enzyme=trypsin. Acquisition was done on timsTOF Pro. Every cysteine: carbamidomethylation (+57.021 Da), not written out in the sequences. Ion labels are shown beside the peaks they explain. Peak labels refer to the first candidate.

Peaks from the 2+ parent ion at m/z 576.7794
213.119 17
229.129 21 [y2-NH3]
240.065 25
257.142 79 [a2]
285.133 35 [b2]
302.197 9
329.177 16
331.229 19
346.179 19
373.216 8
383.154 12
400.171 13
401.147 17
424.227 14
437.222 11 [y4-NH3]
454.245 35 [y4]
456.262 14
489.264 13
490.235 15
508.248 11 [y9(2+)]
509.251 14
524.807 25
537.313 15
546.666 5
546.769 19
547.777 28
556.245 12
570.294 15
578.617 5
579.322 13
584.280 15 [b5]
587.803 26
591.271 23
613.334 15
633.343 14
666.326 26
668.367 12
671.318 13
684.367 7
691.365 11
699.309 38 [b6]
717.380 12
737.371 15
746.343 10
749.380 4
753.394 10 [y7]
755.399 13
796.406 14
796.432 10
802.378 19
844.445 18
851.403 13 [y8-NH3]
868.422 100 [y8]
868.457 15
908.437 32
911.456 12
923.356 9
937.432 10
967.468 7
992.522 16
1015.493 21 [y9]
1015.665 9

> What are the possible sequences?
HFDALDAHAR 99%

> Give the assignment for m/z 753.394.
m/z 753.394 represents y7, namely the last 7 residues (ALDAHAR), charge 1+.

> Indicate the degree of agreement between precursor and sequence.
The calculated m/z comes out at 576.7809, for an error of -2.6 ppm.

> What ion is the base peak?
For m/z 868.422, the assignment is y8: the last 8 residues (DALDAHAR), charge 1+.